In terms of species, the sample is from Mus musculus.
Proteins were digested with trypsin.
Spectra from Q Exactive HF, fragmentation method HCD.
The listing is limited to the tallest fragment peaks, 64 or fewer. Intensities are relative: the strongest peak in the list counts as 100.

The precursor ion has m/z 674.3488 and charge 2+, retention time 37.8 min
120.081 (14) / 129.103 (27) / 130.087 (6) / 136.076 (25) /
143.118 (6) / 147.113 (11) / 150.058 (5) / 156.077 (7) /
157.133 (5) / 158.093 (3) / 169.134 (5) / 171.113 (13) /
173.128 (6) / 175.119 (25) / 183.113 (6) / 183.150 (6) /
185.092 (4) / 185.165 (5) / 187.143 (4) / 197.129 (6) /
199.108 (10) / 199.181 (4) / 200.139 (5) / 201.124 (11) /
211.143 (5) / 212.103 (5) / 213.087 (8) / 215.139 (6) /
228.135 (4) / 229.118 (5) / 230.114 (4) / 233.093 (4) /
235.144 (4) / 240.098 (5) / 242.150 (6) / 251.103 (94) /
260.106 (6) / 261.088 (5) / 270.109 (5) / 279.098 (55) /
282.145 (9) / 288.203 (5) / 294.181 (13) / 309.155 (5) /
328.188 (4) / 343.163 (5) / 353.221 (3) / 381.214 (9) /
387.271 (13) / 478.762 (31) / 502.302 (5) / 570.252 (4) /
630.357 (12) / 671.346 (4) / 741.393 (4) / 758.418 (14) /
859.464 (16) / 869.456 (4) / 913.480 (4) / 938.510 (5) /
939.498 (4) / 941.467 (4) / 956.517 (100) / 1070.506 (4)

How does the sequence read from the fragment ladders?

The precursor appears at m/z 674.3488 with charge 2+; its neutral mass is 1346.683 Da.

The y ions, taken from the C-terminus, build up from water plus a proton (19.018):
y1 175.119: +156.101 = R
y2 288.203: +113.084 = L/I
y3 387.271: +99.068 = V
y4 502.302: +115.031 = D
y5 630.357: +128.055 = Q
y6 758.418: +128.061 = Q
y7 859.464: +101.046 = T
y8 956.517: +97.053 = P
Interval from the last y ion to the full peptide (MH+): 391.17 = a gap (residues unknown)

The steps fix <391.17>PTQQDVLR, where a mass stands for residues that they leave open. Leu and Ile weigh the same, so both are written L.

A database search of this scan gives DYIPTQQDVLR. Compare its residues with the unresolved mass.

391.17 = DYI (calculated 391.174)
Whole peptide: calculated 1346.683 Da, measured 1346.683.

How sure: 99%
Annotation:
956.517 → y8
251.103 → a2
279.098 → b2
478.762 → y8²⁺
136.076 → immonium Y
175.119 → y1
859.464 → y7
758.418 → y6
387.271 → y3
171.113 → int(PT-CO)
630.357 → y5
199.108 → int(PT)
183.150 → int(IP-CO)
212.103 → int(TQ-H2O)
502.302 → y4
288.203 → y2
343.163 → int(QDV)
261.088 → b2-H2O
211.143 → int(IP)
938.510 → y8-H2O
328.188 → int(DVL)
741.393 → y6-NH3
570.252 → int(PTQQD)
939.498 → y8-NH3
230.114 → int(TQ)
158.093 → y1-NH3